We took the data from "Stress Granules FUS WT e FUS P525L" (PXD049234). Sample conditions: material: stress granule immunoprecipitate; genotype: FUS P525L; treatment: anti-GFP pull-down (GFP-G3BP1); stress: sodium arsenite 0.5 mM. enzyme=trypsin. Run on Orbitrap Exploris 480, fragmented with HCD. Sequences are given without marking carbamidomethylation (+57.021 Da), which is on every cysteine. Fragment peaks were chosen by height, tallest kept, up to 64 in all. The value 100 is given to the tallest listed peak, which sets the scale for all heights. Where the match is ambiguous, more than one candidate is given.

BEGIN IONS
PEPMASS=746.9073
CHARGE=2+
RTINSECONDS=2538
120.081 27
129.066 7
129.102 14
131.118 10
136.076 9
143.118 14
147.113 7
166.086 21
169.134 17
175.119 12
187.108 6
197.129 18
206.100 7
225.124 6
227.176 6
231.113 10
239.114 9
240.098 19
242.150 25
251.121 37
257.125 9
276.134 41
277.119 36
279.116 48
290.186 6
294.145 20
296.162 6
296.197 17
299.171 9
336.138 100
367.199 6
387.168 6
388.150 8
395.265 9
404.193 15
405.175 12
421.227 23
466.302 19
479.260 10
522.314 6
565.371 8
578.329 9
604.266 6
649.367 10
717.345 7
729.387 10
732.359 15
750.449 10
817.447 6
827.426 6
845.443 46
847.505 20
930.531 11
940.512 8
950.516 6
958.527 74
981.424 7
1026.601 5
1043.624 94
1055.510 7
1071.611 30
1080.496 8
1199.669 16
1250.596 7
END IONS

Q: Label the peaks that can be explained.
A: 166.086 is y1 +F | 294.145 is y2 +Q | 732.359 is b6 | 845.443 is b7 +L | 958.527 is b8 +L | 1071.611 is b9 +L | 1199.669 is b10 +Q | 276.134 is y2-H2O | 277.119 is y2-NH3 | 404.193 is y3-H2O | 405.175 is y3-NH3 | 827.426 is b7-H2O | 940.512 is b8-H2O | 817.447 is a7 | 930.531 is a8 | 120.081 is immonium F

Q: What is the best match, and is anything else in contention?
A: KLEMTELLLQQF (0.99)

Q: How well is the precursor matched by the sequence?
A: Against the calculated m/z of 746.9076, the error is -0.4 ppm.